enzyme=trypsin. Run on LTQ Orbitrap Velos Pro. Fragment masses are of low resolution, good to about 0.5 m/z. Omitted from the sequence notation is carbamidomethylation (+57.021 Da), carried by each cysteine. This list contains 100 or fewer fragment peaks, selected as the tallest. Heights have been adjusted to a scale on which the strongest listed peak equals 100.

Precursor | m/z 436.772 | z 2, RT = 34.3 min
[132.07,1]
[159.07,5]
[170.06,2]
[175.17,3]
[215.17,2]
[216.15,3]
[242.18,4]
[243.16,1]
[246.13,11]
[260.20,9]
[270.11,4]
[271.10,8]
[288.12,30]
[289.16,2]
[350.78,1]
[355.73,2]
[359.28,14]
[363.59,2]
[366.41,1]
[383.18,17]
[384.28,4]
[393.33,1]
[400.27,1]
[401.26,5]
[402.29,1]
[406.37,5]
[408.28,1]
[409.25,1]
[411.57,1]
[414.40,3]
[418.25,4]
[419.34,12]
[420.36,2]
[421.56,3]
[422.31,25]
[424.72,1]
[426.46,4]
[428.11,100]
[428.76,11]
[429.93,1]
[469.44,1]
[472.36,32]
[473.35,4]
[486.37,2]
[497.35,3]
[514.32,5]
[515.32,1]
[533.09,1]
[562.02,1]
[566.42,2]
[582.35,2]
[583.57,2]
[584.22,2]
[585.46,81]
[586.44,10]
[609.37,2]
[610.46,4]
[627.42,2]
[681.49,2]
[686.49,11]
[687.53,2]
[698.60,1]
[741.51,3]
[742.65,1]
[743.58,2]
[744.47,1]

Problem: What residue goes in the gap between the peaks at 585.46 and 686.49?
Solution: For a gap of 101.03, the match is threonine (T), with residue mass 101.05.

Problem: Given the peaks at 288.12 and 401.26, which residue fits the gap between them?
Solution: The interval measures 113.14 and matches leucine or isoleucine (L/I), residue mass 113.08.

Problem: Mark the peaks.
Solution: {"y1": 175.17, "y2": 246.13, "y3": 359.28, "y4": 472.36, "y5": 585.46, "y6": 686.49, "b2": 288.12, "b3": 401.26, "b4": 514.32, "b5": 627.42, "b2-18": 270.11, "b2-17": 271.10, "b3-18": 383.18, "a2": 260.20, "precursor-18(2+)": 428.11, "precursor-17(2+)": 428.76, "b3-18 iso1": 384.28, "b3 iso1": 402.29, "y4 iso1": 473.35, "b4 iso1": 515.32, "y5 iso1": 586.44, "y6 iso1": 687.53}

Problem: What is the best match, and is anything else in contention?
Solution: WTIILAR (prob. 99%)

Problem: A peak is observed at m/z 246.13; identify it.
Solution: m/z 246.13 represents y2, namely the last 2 residues (AR), charge 1+.

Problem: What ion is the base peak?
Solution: The peak at m/z 428.11 comes from precursor-18(2+), that is, the whole peptide after loss of water.